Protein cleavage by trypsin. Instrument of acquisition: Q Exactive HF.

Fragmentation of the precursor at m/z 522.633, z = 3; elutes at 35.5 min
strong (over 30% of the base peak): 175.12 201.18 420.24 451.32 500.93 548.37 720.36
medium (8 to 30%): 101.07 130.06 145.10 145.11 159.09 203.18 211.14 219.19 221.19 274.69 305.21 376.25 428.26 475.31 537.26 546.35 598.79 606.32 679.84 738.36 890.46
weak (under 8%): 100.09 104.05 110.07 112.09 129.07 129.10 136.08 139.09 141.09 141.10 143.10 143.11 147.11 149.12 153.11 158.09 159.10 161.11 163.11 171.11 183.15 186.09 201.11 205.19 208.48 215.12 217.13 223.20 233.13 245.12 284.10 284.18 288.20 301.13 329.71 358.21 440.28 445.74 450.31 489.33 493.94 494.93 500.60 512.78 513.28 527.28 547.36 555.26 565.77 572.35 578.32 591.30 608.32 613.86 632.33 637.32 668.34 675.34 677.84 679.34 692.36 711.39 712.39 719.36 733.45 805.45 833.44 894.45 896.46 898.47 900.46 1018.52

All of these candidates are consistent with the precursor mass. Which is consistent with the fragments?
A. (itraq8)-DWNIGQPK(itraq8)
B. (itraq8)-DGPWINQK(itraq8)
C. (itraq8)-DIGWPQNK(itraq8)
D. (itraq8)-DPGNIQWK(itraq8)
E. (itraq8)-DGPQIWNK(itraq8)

Choose A, (itraq8)-DWNIGQPK(itraq8). Compare the matched b and y ions: 10 for A, 2 for B, 2 for C, 2 for D and 2 for E.

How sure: 99%
Assigned peaks:
101.07,imm. Q
159.09,imm. W
274.69,y_2++
305.21,whole tag
420.24,b_1
451.32,y_1
548.37,y_2
578.32,a_2
606.32,b_2
692.36,a_3
720.36,b_3
733.45,y_4
805.45,a_4
833.44,b_4
890.46,b_5
1018.52,b_6